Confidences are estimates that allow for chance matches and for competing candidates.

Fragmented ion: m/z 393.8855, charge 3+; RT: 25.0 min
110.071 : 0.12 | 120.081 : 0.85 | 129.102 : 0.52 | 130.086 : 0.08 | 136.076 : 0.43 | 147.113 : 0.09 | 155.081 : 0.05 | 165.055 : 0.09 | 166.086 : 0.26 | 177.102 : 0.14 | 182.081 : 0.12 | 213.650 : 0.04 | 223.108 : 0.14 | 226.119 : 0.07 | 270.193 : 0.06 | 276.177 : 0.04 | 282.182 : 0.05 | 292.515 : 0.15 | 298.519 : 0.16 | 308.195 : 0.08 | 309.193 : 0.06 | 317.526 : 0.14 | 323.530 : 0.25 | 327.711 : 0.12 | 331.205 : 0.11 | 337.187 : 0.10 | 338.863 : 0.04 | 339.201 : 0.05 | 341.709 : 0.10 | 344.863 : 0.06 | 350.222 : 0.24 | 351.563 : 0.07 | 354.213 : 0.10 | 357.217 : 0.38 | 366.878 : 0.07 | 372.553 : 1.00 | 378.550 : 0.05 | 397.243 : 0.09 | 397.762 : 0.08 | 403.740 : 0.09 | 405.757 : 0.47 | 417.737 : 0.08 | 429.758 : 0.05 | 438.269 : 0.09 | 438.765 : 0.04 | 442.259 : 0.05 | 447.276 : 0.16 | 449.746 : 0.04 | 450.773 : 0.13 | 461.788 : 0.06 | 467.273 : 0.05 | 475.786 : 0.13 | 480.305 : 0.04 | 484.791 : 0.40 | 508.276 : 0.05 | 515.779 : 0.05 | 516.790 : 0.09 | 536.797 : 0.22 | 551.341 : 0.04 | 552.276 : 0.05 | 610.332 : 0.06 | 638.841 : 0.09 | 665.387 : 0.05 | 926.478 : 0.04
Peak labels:
ion	m/z
y1	166.086
y2	223.108
b2	270.193
b3++	213.650
b6++	341.709
b7++	405.757
b4-NH3	480.305
b5-NH3	551.341
b5-NH3++	276.177
b6-NH3	665.387
b7-NH3++	397.243
precursor-CH4SO+++	372.553
immonium F	120.081
Peptide candidates:
- RLRAANKM(ox)GF (near certain)
Chemical formula: C50H86N18O13S
Error: +0.4 ppm
Intensity explained: 34%
Order not shown by the fragments: R1-L2, A4-N6

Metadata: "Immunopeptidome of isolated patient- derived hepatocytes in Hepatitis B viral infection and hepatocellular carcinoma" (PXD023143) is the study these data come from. Sampled organism(s): Homo sapiens. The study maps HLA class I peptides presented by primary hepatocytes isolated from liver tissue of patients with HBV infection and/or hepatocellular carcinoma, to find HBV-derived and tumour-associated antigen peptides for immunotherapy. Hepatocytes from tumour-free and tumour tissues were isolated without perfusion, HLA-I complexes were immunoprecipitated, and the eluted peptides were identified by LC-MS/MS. Take into account that no protease digestion was applied to these peptides. The instrument was Orbitrap Fusion Lumos, and the fragmentation method was HCD.